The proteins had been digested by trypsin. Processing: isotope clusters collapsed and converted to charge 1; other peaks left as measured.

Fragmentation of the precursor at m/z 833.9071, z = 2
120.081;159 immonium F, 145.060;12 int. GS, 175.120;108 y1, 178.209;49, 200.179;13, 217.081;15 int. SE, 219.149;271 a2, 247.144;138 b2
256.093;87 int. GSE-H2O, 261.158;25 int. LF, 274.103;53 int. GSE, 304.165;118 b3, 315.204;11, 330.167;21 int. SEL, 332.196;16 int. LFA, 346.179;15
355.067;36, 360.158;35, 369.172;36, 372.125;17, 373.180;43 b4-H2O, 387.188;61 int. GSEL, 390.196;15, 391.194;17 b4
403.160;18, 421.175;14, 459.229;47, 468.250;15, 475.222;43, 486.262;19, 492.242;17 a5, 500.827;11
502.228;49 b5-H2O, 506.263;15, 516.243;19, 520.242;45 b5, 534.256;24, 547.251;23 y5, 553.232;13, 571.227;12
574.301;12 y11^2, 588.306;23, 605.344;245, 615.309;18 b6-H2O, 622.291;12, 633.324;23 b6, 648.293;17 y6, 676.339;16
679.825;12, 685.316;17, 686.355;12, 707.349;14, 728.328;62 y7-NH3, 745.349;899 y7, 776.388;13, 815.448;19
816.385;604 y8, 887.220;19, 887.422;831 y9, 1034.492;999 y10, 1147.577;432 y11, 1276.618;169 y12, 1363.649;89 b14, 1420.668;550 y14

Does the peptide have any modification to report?
No, none to report.

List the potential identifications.
1. FVGSELFAAPTGGEER (99%)